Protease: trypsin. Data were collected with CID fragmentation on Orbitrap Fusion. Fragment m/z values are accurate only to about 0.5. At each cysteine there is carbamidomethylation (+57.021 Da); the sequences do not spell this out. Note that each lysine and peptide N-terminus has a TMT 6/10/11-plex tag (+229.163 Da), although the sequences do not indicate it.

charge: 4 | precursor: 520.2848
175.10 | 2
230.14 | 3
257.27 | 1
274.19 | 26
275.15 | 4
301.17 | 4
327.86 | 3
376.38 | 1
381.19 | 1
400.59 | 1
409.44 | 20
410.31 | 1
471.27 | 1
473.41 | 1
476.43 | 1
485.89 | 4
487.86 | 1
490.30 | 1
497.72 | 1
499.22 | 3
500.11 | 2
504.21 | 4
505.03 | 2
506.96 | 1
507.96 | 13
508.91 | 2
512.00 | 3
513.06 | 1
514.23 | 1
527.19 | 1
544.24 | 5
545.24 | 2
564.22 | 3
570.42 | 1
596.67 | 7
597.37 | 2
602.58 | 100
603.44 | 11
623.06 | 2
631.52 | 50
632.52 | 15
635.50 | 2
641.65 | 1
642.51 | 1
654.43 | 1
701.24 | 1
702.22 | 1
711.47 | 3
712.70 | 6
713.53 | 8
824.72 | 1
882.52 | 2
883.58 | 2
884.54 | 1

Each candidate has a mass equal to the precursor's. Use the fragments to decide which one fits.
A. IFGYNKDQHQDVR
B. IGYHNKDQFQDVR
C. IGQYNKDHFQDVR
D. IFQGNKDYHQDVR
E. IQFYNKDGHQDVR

D fits best. In terms of matched b and y ions, the counts are 10 for A, 7 for B, 6 for C, 13 for D and 11 for E.

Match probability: 98%
Peaks accounted for:
274.19	y2
327.86	y5(2+)
409.44	y6(2+)
499.22	y4-H2O
564.22	b10(3+)
602.58	b11(3+)
631.52	b7(2+)